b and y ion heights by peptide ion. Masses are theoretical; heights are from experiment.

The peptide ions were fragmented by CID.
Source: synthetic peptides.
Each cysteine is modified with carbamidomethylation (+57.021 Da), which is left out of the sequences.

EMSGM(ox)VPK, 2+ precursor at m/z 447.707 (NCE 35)
(147.113,70) y1
(244.166,1000) y2
(261.090,125) b2
(274.149,4) y5(2+)
(317.665,557) y6(2+)
(343.234,557) y3
(348.122,19) b3
(383.185,16) y7(2+)
(405.144,5) b4
(490.269,65) y4
(547.291,312) y5
(552.179,6) b5
(634.323,816) y6
(651.248,37) b6
(748.300,23) b7
(765.363,6) y7

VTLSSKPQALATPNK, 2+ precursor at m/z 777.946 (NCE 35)
(261.156,24) y2
(314.207,5) b3
(357.213,13) b7(2+)
(358.208,182) y3
(401.239,27) b4
(421.243,3) b8(2+)
(456.761,2) b9(2+)
(459.256,84) y4
(470.267,57) y9(2+)
(488.271,21) b5
(513.303,11) b10(2+)
(530.293,62) y5
(534.314,23) y10(2+)
(548.822,4) b11(2+)
(577.830,23) y11(2+)
(599.346,17) b12(2+)
(616.366,72) b6
(621.346,112) y12(2+)
(643.377,60) y6
(647.872,10) b13(2+)
(677.888,241) y13(2+)
(704.893,27) b14(2+)
(713.419,25) b7
(714.414,44) y7
(728.412,143) y14(2+)
(841.478,16) b8
(842.473,20) y8
(912.515,34) b9
(939.526,1000) y9
(1025.599,70) b10
(1067.621,119) y10
(1096.636,104) b11
(1154.653,110) y11
(1197.684,255) b12
(1241.685,91) y12
(1294.737,3) b13
(1354.769,36) y13
(1408.779,24) b14
(1455.817,2) y14

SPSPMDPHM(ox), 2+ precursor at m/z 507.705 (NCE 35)
(166.053,257) y1
(185.092,128) b2
(258.100,25) y4(2+)
(272.124,109) b3
(323.620,24) y5(2+)
(369.177,63) b4
(372.146,132) y6(2+)
(400.165,25) y3
(415.662,615) y7(2+)
(425.182,1000) b8(2+)
(464.189,119) y8(2+)
(500.217,30) b5
(515.192,6) y4
(615.244,21) b6
(646.232,36) y5
(712.297,5) b7
(743.285,429) y6
(830.317,305) y7
(849.356,232) b8
(927.370,3) y8

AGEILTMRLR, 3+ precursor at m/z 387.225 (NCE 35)
(129.066,139) b2
(144.605,1) y2(2+)
(175.119,41) y1
(258.108,122) b3
(288.176,48) y4(2+)
(288.203,48) y2
(338.700,260) y5(2+)
(371.193,71) b4
(395.242,283) y6(2+)
(436.737,6) b8(2+)
(444.304,8) y3
(451.784,667) y7(2+)
(484.277,24) b5
(493.279,6) b9(2+)
(516.305,1000) y8(2+)
(544.816,878) y9(2+)
(575.345,7) y4
(585.324,22) b6
(676.392,5) y5
(716.365,1) b7
(789.476,2) y6

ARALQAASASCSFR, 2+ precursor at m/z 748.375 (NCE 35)
(228.146,84) b2
(299.183,59) b3
(322.187,96) y2
(341.703,46) b7(2+)
(385.219,32) b8(2+)
(407.679,22) y7(2+)
(409.219,96) y3
(412.267,141) b4
(420.738,31) b9(2+)
(443.198,29) y8(2+)
(464.254,88) b10(2+)
(540.325,262) b5
(544.269,37) b11(2+)
(569.250,152) y4
(599.288,25) y11(2+)
(611.362,159) b6
(634.806,23) y12(2+)
(656.282,252) y5
(661.320,27) b13(2+)
(682.399,496) b7
(712.857,184) y13(2+)
(727.319,447) y6
(769.432,206) b8
(814.351,697) y7
(840.469,316) b9
(885.388,794) y8
(927.501,271) b10
(956.425,1000) y9
(1084.484,582) y10
(1087.531,203) b11
(1174.563,251) b12
(1197.568,245) y11
(1268.605,607) y12
(1321.632,330) b13

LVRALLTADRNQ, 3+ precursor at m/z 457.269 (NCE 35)
(147.076,87) y1
(185.134,73) b3(2+)
(209.114,1) y3(2+)
(213.160,28) b2
(261.119,48) y2
(266.627,18) y4(2+)
(277.195,74) b5(2+)
(302.146,326) y5(2+)
(333.737,625) b6(2+)
(352.670,1000) y6(2+)
(369.261,78) b3
(384.261,654) b7(2+)
(409.212,162) y7(2+)
(417.220,61) y3
(419.779,719) b8(2+)
(440.298,200) b4
(477.293,189) b9(2+)
(501.272,4) y9(2+)
(532.247,821) y4
(553.382,321) b5
(555.343,208) b10(2+)
(579.323,123) y10(2+)
(603.284,937) y5
(612.365,235) b11(2+)
(628.857,24) y11(2+)
(666.466,765) b6
(704.332,416) y6
(767.514,303) b7
(817.416,27) y7
(838.551,10) b8

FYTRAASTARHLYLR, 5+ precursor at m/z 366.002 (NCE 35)
(175.119,36) y1
(226.137,28) y3(2+)
(234.475,1) y5(3+)
(284.648,188) b4(2+)
(286.508,6) y6(3+)
(288.203,350) y2
(310.187,33) y7(3+)
(311.139,173) b2
(320.166,9) b5(2+)
(351.208,33) y5(2+)
(355.685,26) b6(2+)
(372.881,184) y9(3+)
(375.865,256) b10(3+)
(396.560,45) y10(3+)
(399.201,10) b7(2+)
(412.187,1000) b3
(420.239,63) y11(3+)
(429.259,39) y6(2+)
(449.725,38) b8(2+)
(451.266,284) y3
(459.246,98) b12(3+)
(464.777,356) y7(2+)
(472.272,52) y12(3+)
(485.243,5) b9(2+)
(513.600,11) b13(3+)
(515.301,275) y8(2+)
(551.295,2) b14(3+)
(558.817,475) y9(2+)
(563.294,117) b10(2+)
(564.350,82) y4
(568.288,24) b4
(594.336,16) y10(2+)
(629.854,10) y11(2+)
(631.823,102) b11(2+)
(639.325,1) b5
(688.365,6) b12(2+)
(701.409,4) y5
(707.905,1) y12(2+)
(710.362,4) b6
(797.394,1) b7
(969.479,1) b9

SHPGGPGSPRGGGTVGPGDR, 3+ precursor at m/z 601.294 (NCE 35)
(175.119,3) y1
(190.090,1) b4(2+)
(218.601,1) b5(2+)
(225.098,99) b2
(251.124,1) y5(2+)
(267.127,1) b6(2+)
(290.146,1) y2
(322.151,2) b3
(339.154,1) b8(2+)
(347.167,1) y3
(351.182,1) y7(2+)
(379.172,2) b4
(408.204,1) y9(2+)
(436.194,4) b5
(444.220,2) y4
(465.731,2) b10(2+)
(494.241,2) b11(2+)
(501.242,4) y5
(522.752,1) b12(2+)
(551.263,5) b13(2+)
(563.292,8) y12(2+)
(590.268,9) b7
(601.787,1) b14(2+)
(635.318,3) y14(2+)
(651.321,3) b15(2+)
(677.300,2) b8
(679.832,2) b16(2+)
(683.845,14) y15(2+)
(701.358,1) y7
(712.355,14) y16(2+)
(728.358,2) b17(2+)
(740.866,15) y17(2+)
(756.869,1) b18(2+)
(758.379,2) y8
(774.353,1) b9
(789.393,1000) y18(2+)
(814.382,14) b19(2+)
(815.401,4) y9
(857.922,1) y19(2+)
(872.422,2) y10
(930.454,1) b10
(987.476,1) b11
(1028.523,1) y11
(1044.497,1) b12
(1202.566,1) b14
(1301.635,1) b15
(1423.704,1) y16

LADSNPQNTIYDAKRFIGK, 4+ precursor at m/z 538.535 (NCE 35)
(159.113,2) y3(2+)
(185.128,84) b2
(204.134,5) y2
(250.166,2) y6(3+)
(273.845,3) y7(3+)
(300.155,48) b3
(312.187,14) y8(3+)
(317.218,29) y3
(366.542,15) y9(3+)
(387.187,28) b4
(404.236,27) y10(3+)
(410.264,55) y7(2+)
(501.230,239) b5
(518.619,269) y13(3+)
(549.309,284) y9(2+)
(550.970,1000) y14(3+)
(563.285,28) b15(3+)
(588.985,129) y15(3+)
(598.283,33) b6
(605.851,202) y10(2+)
(612.308,88) b16(3+)
(617.995,101) y16(3+)
(620.388,45) y5
(656.338,538) y17(3+)
(656.375,538) y11(2+)
(680.017,358) y18(3+)
(713.396,537) y12(2+)
(726.342,34) b7
(748.483,19) y6
(766.373,6) b14(2+)
(777.425,38) y13(2+)
(819.520,12) y7
(825.952,211) y14(2+)
(840.385,14) b8
(844.424,8) b15(2+)
(882.973,16) y15(2+)
(917.958,1) b16(2+)
(926.489,7) y16(2+)
(934.547,1) y8
(941.432,19) b9
(974.500,2) b17(2+)
(1054.516,2) b10
(1097.610,1) y9
(1210.694,1) y10

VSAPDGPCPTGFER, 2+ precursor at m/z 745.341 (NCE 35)
(258.145,30) b3
(304.162,91) y2
(355.198,10) b4
(433.695,4) y7(2+)
(451.230,62) y3
(470.225,207) b5
(482.221,17) y8(2+)
(508.251,253) y4
(510.732,124) y9(2+)
(527.246,114) b6
(624.299,13) b7
(695.806,250) y13(2+)
(706.352,823) y6
(784.329,225) b8
(866.383,83) y7
(881.382,11) b9
(963.435,596) y8
(982.430,101) b10
(1020.457,1000) y9
(1039.451,32) b11
(1135.484,151) y10
(1186.520,89) b12
(1232.536,506) y11
(1303.574,45) y12
(1315.562,88) b13
(1390.606,7) y13

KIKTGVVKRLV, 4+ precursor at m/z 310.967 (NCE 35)
(118.086,39) y1
(124.099,3) b3(3+)
(157.781,7) b4(3+)
(172.460,6) y4(3+)
(194.139,19) y3(2+)
(205.483,28) y5(3+)
(231.170,27) y2
(236.168,24) b4(2+)
(238.506,38) y6(3+)
(242.186,64) b2
(242.834,20) b7(3+)
(257.513,13) y7(3+)
(258.187,37) y4(2+)
(285.532,798) b8(3+)
(291.196,330) y8(3+)
(333.894,37) y9(3+)
(337.566,103) b9(3+)
(357.255,95) y6(2+)
(363.747,73) b7(2+)
(370.281,278) b3
(371.589,1000) y10(3+)
(385.766,904) y7(2+)
(387.271,168) y3
(427.795,34) b8(2+)
(436.290,164) y8(2+)
(471.329,3) b4
(500.337,79) y9(2+)
(515.366,34) y4
(528.350,2) b5
(562.387,1) b10(2+)
(614.435,12) y5
(627.419,1) b6
(726.487,1) b7

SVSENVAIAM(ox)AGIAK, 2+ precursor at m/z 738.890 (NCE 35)
(218.150,31) y2
(274.140,8) b3
(331.234,91) y3
(339.186,1) y7(2+)
(388.255,75) y4
(403.182,24) b4
(431.247,3) y9(2+)
(459.293,89) y5
(517.225,40) b5
(537.802,10) y11(2+)
(602.324,17) y12(2+)
(606.328,261) y6
(616.294,233) b6
(645.840,184) y13(2+)
(677.365,827) y7
(687.331,73) b7
(695.374,7) y14(2+)
(790.449,367) y8
(800.415,132) b8
(861.486,1000) y9
(871.452,48) b9
(960.555,115) y10
(1018.487,54) b10
(1074.598,124) y11
(1089.525,48) b11
(1146.546,58) b12
(1203.640,22) y12
(1259.630,111) b13
(1290.672,53) y13
(1330.667,45) b14
(1389.741,1) y14